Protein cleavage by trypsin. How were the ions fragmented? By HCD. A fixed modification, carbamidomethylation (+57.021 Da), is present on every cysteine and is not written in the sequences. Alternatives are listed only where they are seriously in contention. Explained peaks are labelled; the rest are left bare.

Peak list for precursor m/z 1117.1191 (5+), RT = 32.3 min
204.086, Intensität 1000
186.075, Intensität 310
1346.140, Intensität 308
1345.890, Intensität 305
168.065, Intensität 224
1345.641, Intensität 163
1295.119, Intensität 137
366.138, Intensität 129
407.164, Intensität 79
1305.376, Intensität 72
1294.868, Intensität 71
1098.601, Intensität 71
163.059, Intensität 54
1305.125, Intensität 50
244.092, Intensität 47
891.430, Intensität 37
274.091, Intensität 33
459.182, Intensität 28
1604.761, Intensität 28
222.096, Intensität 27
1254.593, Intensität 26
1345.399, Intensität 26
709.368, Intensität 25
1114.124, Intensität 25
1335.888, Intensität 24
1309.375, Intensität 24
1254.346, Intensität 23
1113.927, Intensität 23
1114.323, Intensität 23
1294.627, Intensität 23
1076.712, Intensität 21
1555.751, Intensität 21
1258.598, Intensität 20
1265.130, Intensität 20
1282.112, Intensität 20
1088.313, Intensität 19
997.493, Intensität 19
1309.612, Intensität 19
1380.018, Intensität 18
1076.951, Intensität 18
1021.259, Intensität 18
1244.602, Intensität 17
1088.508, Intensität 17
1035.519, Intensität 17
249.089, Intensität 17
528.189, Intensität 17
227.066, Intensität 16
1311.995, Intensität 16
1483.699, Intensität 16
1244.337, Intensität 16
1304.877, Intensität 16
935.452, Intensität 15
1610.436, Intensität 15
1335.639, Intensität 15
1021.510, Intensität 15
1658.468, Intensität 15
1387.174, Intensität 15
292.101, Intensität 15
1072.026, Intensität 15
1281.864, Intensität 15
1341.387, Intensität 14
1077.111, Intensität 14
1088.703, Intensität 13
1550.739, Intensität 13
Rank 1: no peptide assigned
Neutral mass: 5580.559 Da